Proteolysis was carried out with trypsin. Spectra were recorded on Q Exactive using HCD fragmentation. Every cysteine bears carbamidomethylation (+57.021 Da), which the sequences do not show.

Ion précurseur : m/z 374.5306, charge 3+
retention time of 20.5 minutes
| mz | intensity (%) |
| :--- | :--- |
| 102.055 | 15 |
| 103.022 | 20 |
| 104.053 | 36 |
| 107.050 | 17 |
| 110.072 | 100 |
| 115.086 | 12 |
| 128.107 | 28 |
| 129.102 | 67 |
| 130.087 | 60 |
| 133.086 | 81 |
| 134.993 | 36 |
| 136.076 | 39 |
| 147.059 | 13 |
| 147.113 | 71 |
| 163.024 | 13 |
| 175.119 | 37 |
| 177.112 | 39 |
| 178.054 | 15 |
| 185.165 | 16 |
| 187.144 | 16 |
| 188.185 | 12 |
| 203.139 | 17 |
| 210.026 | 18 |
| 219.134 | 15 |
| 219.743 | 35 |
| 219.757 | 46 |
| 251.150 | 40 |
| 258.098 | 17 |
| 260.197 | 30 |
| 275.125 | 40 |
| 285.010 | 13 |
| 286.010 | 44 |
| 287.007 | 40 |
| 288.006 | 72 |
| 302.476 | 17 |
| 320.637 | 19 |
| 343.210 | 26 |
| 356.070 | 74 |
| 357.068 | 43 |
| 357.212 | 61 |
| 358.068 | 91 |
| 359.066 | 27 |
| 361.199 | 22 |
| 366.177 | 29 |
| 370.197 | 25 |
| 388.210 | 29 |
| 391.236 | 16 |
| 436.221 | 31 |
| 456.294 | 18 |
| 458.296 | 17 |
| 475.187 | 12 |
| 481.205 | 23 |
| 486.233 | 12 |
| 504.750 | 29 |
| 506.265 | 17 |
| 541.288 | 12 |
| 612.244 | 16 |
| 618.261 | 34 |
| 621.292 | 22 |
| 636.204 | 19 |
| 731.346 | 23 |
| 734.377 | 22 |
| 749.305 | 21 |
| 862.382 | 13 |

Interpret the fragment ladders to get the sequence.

The uncharged mass of the precursor at m/z 374.5306 (3+) is 1120.570 Da.

With water plus a proton (19.018) as the starting point, the y ladder from the C-terminus reads:
y1 147.113: +128.095 = K
y2 260.197: +113.084 = L/I
y3 391.236: +131.039 = M
y4 506.265: +115.029 = D
y5 621.292: +115.027 = D
y6 734.377: +113.085 = L/I
Taking the last y ion from MH+ leaves 387.20 = an open gap

The b ions, taken from the N-terminus, build up from a proton (1.007):
b2 251.150: +250.143 = a gap (could be H + L/I, in either order)
b3 388.210: +137.060 = H
b? 731.346: +343.136 = an open gap
b? 862.382: +131.036 = M
Step from the last b ion to MH+ less water: 241.18 = a gap (could be K + L/I, in either order)

Putting the steps together: <gap 250.143>HLDDMLK. This is not a full sequence. L stands for leucine or isoleucine, which have the same mass.

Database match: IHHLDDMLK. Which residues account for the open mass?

IH weighs 250.143, for the gap of 250.143.
Calculated mass 1120.570 Da; observed 1120.570 Da.

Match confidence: confident
Peak annotations:
ion	m/z
immonium H	110.072
y1	147.113
y1-H2O	129.102
y1-NH3	130.087
b2	251.150
immonium M	104.053
y7^2	436.221
y2	260.197
y8^2	504.750
b3	388.210
b6^2	366.177
b3-H2O	370.197
int. HLDD	481.205
b6	731.346
y6	734.377
y5	621.292
y4	506.265
y3	391.236
b7	862.382
int. LDDM	475.187